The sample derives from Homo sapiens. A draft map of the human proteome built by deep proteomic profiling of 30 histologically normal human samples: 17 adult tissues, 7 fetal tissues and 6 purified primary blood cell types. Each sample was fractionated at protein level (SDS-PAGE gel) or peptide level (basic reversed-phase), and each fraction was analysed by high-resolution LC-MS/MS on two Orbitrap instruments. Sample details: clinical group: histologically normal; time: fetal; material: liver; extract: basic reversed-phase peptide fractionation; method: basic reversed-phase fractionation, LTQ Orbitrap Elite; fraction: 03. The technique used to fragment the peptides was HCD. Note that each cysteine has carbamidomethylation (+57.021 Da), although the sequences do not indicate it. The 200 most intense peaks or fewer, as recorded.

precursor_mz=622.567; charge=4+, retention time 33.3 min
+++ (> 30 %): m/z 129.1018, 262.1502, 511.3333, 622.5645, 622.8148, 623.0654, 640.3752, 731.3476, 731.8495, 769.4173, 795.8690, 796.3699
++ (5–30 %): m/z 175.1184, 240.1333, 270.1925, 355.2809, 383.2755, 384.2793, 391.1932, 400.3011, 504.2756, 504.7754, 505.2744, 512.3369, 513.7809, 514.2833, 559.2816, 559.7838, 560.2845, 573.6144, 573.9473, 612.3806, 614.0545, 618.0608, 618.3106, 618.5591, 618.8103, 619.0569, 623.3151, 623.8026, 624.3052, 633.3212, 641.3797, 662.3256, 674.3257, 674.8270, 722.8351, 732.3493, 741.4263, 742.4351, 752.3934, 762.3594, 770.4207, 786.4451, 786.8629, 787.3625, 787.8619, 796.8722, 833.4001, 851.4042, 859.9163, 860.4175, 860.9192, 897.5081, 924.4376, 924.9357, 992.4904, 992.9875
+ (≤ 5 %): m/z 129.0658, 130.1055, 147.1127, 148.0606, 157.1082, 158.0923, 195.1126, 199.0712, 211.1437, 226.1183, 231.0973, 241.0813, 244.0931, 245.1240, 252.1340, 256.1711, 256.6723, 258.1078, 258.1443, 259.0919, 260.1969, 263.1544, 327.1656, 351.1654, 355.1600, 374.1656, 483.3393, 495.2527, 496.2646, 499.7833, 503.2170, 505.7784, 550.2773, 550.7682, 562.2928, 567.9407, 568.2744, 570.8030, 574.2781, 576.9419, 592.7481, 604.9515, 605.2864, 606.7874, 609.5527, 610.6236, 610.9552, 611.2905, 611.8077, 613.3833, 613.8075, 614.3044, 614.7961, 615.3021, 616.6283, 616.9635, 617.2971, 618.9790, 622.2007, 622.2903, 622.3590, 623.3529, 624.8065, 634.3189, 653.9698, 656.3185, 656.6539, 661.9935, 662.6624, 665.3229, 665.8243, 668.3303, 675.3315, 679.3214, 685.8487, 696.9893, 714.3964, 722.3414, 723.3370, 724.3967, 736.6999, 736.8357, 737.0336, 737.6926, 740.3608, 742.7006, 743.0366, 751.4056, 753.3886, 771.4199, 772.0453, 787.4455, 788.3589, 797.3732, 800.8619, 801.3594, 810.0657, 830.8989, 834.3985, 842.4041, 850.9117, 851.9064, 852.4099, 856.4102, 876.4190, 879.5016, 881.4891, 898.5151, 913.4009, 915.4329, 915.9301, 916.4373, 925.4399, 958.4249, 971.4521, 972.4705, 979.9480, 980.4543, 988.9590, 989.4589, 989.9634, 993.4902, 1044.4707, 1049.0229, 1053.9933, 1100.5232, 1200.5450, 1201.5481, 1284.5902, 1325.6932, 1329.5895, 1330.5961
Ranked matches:
  RLIQEEKENTEQRAEEIESR, probability 0.99
PTMs: none
Chemical formula: C101H171N33O40
Intensity explained: 83%
From protein: Liprin-alpha-1 (PPFIA1, Q13136)
Organism: Homo sapiens
Neutral mass: 2486.239 Da
Order not fixed by the main ion series: R1-L2, T10-E11
Assigned peaks: 175.12 y1, 262.15 y2, 391.19 y3, 504.28 y4, 633.32 y5, 762.36 y6, 833.40 y7, 495.25 y8^2+, 559.28 y9^2+, 674.33 y11^2+, 731.35 y12^2+, 795.87 y13^2+, 859.92 y14^2+, 573.61 y14^3+, 924.44 y15^2+, 616.63 y15^3+, 988.96 y16^2+, 270.19 b2, 383.28 b3, 511.33 b4, 256.17 b4^2+, 640.38 b5, 769.42 b6, 897.51 b7, 513.78 b8^2+, 570.80 b9^2+, 685.85 b11^2+, 618.98 b15^3+, 992.49 b16^2+, 661.99 b16^3+, 1049.02 b17^2+, 742.70 b18^3+, 157.11 y1-H2O, 158.09 y1-NH3, 245.12 y2-NH3, 374.17 y3-NH3, 972.47 y8-NH3, 1100.52 y9-NH3, 550.28 y9-H2O^2+, 550.77 y9-NH3^2+, 614.80 y10-H2O^2+, 665.32 y11-H2O^2+, 722.34 y12-H2O^2+, 722.84 y12-NH3^2+, 786.86 y13-H2O^2+, 850.91 y14-H2O^2+, 851.40 y14-NH3^2+, 915.43 y15-H2O^2+, 915.93 y15-NH3^2+, 979.95 y16-H2O^2+, 1044.47 y17-NH3^2+, 751.41 b6-H2O, 752.39 b6-NH3, 879.50 b7-H2O, 562.29 b9-NH3^2+, 355.28 a3, 483.34 a4, 612.38 a5, 741.43 a6, 618.06 parent-H2O^4+, 618.31 parent-NH3^4+, 622.56 parent^4+, 231.10 int TE, 240.13 int EK-H2O, 241.08 int EE-H2O, 244.09 int EN, 258.11 int QE, 258.14 int EK, 259.09 int EE, 256.67 b4^2+ iso1, 263.15 y2 iso1, 384.28 b3 iso1, 505.27 y4 iso1, 512.34 b4 iso1, 514.28 b8^2+ iso1, 559.78 y9^2+ iso1, 560.28 y9^2+ iso2, 573.95 y14^3+ iso1, 574.28 y14^3+ iso2, 613.38 a5 iso1, 615.30 y10-H2O^2+ iso1, 616.96 y15^3+ iso1, 617.30 y15^3+ iso2, 618.56 parent-NH3^4+ iso1, 618.81 parent-NH3^4+ iso2, 619.06 parent-NH3^4+ iso3, 622.81 parent^4+ iso1, 623.07 parent^4+ iso2, 623.32 parent^4+ iso3, 634.32 y5 iso1, 641.38 b5 iso1, 662.33 b16^3+ iso1, 662.66 b16^3+ iso2, 665.82 y11-H2O^2+ iso1, 674.83 y11^2+ iso1, 675.33 y11^2+ iso2, 723.34 y12-NH3^2+ iso1, 731.85 y12^2+ iso1, 732.35 y12^2+ iso2, 742.44 a6 iso1, 743.04 b18^3+ iso1, 770.42 b6 iso1, 771.42 b6 iso2, 787.36 y13-H2O^2+ iso1, 787.86 y13-H2O^2+ iso2, 788.36 y13-H2O^2+ iso3, 796.37 y13^2+ iso1, 796.87 y13^2+ iso2, 797.37 y13^2+ iso3, 834.40 y7 iso1, 851.91 y14-NH3^2+ iso1, 852.41 y14-NH3^2+ iso2, 860.42 y14^2+ iso1, 860.92 y14^2+ iso2, 898.52 b7 iso1, 916.44 y15-NH3^2+ iso1, 924.94 y15^2+ iso1, 925.44 y15^2+ iso2, 980.45 y16-H2O^2+ iso1, 989.46 y16^2+ iso1, 989.96 y16^2+ iso2, 992.99 b16^2+ iso1, 993.49 b16^2+ iso2